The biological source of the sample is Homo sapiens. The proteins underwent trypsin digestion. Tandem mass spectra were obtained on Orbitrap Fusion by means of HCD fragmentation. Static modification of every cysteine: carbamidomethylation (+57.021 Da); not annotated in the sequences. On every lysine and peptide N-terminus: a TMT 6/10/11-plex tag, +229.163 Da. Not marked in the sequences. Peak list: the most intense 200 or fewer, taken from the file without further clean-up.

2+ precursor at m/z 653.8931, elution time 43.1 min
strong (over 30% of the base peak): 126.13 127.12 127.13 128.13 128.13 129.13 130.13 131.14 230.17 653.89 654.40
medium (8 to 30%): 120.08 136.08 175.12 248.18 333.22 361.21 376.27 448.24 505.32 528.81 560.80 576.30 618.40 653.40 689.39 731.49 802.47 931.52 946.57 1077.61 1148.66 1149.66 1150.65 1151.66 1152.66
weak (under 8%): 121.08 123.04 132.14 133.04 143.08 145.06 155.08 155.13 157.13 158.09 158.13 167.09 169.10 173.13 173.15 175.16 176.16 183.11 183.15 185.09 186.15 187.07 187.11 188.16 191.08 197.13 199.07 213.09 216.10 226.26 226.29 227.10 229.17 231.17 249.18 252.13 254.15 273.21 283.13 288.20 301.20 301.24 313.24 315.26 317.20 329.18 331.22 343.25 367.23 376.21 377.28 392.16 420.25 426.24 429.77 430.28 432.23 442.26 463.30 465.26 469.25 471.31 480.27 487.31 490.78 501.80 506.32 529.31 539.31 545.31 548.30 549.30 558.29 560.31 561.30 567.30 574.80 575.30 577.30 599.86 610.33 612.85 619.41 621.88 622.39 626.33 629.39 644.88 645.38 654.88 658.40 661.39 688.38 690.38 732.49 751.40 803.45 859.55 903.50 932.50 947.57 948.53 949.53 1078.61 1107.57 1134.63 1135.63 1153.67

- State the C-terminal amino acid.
  Lysine, written K.

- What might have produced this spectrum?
  MSQLIEK (99%)

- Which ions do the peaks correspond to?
  376.27 (y1); 505.32 (y2); 618.40 (y3); 731.49 (y4); 859.55 (y5); 946.57 (y6); 361.21 (b1); 448.24 (b2); 576.30 (b3); 689.39 (b4); 802.47 (b5); 931.52 (b6); 487.31 (y2-H2O); 558.29 (b3-H2O); 333.22 (a1); 420.25 (a2); 548.30 (a3); 661.39 (a4); 644.88 (parent-H2O++); 653.89 (parent++); 329.18 (internal SQL); 230.17 (intact tag); 126.13 (reporter ion); 127.12 (reporter ion); 127.13 (reporter ion); 128.13 (reporter ion); 128.13 (reporter ion); 129.13 (reporter ion); 130.13 (reporter ion); 131.14 (reporter ion); 132.14 (reporter ion M+1); 231.17 (intact tag M+1); 377.28 (y1 M+1); 506.32 (y2 M+1); 549.30 (a3 M+1); 577.30 (b3 M+1); 619.41 (y3 M+1); 645.38 (parent-H2O++ M+1); 654.40 (parent++ M+1); 690.38 (b4 M+1); 947.57 (y6 M+1)